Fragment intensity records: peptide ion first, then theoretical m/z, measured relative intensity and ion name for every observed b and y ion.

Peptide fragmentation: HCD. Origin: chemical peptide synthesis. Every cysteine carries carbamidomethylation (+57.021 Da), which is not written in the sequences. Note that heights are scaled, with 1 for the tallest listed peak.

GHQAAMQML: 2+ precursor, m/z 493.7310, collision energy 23
132.102=0.27 y(1),
263.142=0.41 y(2),
298.634=0.04 b(6)^2,
323.146=0.05 b(3),
362.663=0.27 b(7)^2,
394.183=0.06 b(4),
428.184=0.16 b(8)^2,
465.220=0.15 y(8)^2,
465.220=0.15 b(5),
593.279=0.03 y(5),
596.261=0.25 b(6),
724.320=1.00 b(7),
855.360=0.27 b(8)

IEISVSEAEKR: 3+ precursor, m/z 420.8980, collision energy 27
175.119=0.09 y(1),
243.134=0.69 b(2),
252.150=0.02 y(4)^2,
303.214=0.18 y(2),
316.672=0.02 y(5)^2,
356.218=0.02 b(3),
360.188=0.25 y(6)^2,
409.722=0.31 y(7)^2,
432.257=0.07 y(3),
443.250=0.01 b(4),
453.238=0.87 y(8)^2,
503.294=0.22 y(4),
509.780=1.00 y(9)^2,
574.301=0.46 y(10)^2,
632.336=0.19 y(5),
719.368=0.87 y(6),
818.437=0.27 y(7),
905.469=0.48 y(8)

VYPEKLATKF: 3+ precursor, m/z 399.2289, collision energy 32
166.086=0.51 y(1),
263.139=0.27 b(2),
294.181=0.59 y(2),
354.226=0.08 y(6)^2,
395.229=0.35 y(3),
466.266=0.46 y(4),
467.274=1.00 y(8)^2,
548.805=0.05 y(9)^2,
579.350=0.33 y(5),
707.445=0.64 y(6),
836.488=0.52 y(7),
933.540=0.09 y(8)

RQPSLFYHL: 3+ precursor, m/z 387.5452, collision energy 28
132.102=0.48 y(1),
235.130=0.15 b(4)^2,
269.161=0.92 y(2),
285.167=1.00 b(2),
432.224=0.29 y(3),
469.252=0.56 b(4),
579.293=0.43 y(4),
582.336=0.27 b(5),
692.377=0.21 y(5)

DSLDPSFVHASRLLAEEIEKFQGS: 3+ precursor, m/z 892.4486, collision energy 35
106.050=0.10 y(1),
163.071=0.07 y(2),
203.066=1.00 b(2),
291.130=0.23 y(3),
316.150=0.40 b(3),
431.177=0.50 b(4),
438.198=0.17 y(4),
528.230=0.06 b(5),
566.293=0.33 y(5),
615.262=0.04 b(6),
656.818=0.05 b(12)^2,
682.359=0.02 y(12)^2,
695.336=0.25 y(6),
713.360=0.06 b(13)^2,
760.409=0.02 y(13)^2,
762.330=0.07 b(7),
769.902=0.09 b(14)^2,
803.925=0.10 y(14)^2,
805.420=0.06 b(15)^2,
808.420=0.11 y(7),
839.444=0.26 y(15)^2,
861.399=0.08 b(8),
869.942=0.06 b(16)^2,
907.973=0.47 y(16)^2,
934.463=0.11 b(17)^2,
937.463=0.08 y(8),
957.508=0.18 y(17)^2,
991.005=0.04 b(18)^2,
998.458=0.05 b(9),
1031.042=0.11 y(18)^2,
1055.526=0.10 b(19)^2,
1066.505=0.06 y(9),
1069.495=0.03 b(10),
1074.558=0.12 y(19)^2,
1119.574=0.03 b(20)^2,
1123.084=0.68 y(20)^2,
1137.542=0.08 y(10),
1180.598=0.20 y(21)^2

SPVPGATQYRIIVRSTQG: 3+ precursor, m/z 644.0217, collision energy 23
185.092=0.09 b(2),
284.160=0.16 b(3),
381.213=0.01 b(4),
711.397=0.02 y(12)^2,
746.915=0.01 y(13)^2,
775.426=0.05 y(14)^2,
823.952=1.00 y(15)^2,
873.487=0.06 y(16)^2

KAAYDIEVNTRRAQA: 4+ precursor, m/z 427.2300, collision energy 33
201.122=0.08 y(5)^3,
271.176=0.07 b(3),
408.725=0.07 y(7)^2,
434.240=0.10 b(4),
458.260=0.47 y(8)^2,
522.781=1.00 y(9)^2,
549.267=0.35 b(5),
579.323=0.21 y(10)^2,
636.836=0.04 y(11)^2,
662.351=0.04 b(6)

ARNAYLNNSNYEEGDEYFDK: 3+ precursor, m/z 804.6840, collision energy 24
147.113=0.28 y(1),
262.140=0.29 y(2),
409.208=0.29 y(3),
413.226=0.13 b(4),
459.233=0.16 b(8)^2,
502.749=0.36 b(9)^2,
559.771=0.15 b(10)^2,
572.271=0.18 y(4),
576.289=0.54 b(5),
641.302=0.84 b(11)^2,
647.759=0.13 y(10)^2,
689.373=0.66 b(6),
701.314=0.15 y(5),
803.416=0.51 b(7),
816.341=0.11 y(6),
862.340=0.14 y(14)^2,
873.362=0.85 y(7),
917.459=0.26 b(8),
918.882=0.12 y(15)^2,
1002.405=1.00 y(8),
1002.422=1.00 b(17)^2,
1004.491=0.29 b(9),
1118.534=0.50 b(10),
1131.448=0.73 y(9),
1281.597=0.13 b(11),
1294.511=0.49 y(10),
1408.554=0.34 y(11)